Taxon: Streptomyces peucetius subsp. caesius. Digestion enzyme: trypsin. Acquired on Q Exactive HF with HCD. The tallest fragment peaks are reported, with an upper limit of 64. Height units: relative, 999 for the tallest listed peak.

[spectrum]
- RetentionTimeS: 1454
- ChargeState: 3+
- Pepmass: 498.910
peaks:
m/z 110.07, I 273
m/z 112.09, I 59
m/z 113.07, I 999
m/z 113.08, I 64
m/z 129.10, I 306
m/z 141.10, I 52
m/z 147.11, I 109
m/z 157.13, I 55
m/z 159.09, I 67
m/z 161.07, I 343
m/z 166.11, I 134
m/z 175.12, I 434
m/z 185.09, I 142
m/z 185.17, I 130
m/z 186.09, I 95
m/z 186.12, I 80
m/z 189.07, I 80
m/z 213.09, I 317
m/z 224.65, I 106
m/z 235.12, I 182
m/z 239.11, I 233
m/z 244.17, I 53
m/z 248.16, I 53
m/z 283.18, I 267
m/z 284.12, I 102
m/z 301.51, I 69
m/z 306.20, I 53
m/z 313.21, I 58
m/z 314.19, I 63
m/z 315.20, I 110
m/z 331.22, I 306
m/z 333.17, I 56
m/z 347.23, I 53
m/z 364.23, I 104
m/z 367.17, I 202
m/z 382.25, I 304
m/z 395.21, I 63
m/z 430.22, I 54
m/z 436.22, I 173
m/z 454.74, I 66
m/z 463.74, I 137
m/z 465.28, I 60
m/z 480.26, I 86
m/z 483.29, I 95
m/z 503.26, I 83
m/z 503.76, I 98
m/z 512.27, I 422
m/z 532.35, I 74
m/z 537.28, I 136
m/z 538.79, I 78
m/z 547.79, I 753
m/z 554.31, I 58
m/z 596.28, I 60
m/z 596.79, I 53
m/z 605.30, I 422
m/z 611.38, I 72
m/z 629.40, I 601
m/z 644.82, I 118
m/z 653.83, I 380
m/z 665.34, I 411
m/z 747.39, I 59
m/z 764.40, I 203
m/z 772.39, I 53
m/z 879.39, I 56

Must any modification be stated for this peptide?
No, none.

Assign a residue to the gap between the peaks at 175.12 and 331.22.
A residue mass of 156.10, that of arginine (R), matches the observed gap of 156.10.

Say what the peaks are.
175.12 [y1]; 331.22 [y2]; 166.11 [y2^2]; 395.21 [y6^2]; 463.74 [y7^2]; 512.27 [y8^2]; 547.79 [y9^2]; 605.30 [y10^2]; 653.83 [y11^2]; 436.22 [y11^3]; 189.07 [b2]; 314.19 [y2-NH3]; 772.39 [y6-NH3]; 454.74 [y7-H2O^2]; 503.26 [y8-H2O^2]; 503.76 [y8-NH3^2]; 538.79 [y9-H2O^2]; 596.79 [y10-NH3^2]; 644.82 [y11-H2O^2]; 161.07 [a2]; 284.12 [int. PDA]; 110.07 [Imm-H]; 112.09 [Imm-R-NH3]

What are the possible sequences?
- GMPDAPHTEIDRR | 99%
Likely co-fragmented peptide: THQIGQVVPGKVTK (3+), giving 147.11 [y1]; 239.11 [b2]; 248.16 [y2]; 347.23 [y3]; 367.17 [b3]; 480.26 [b4]; 532.35 [y5]; 537.28 [b5]; 629.40 [y6]; 665.34 [b6]; 764.40 [b7]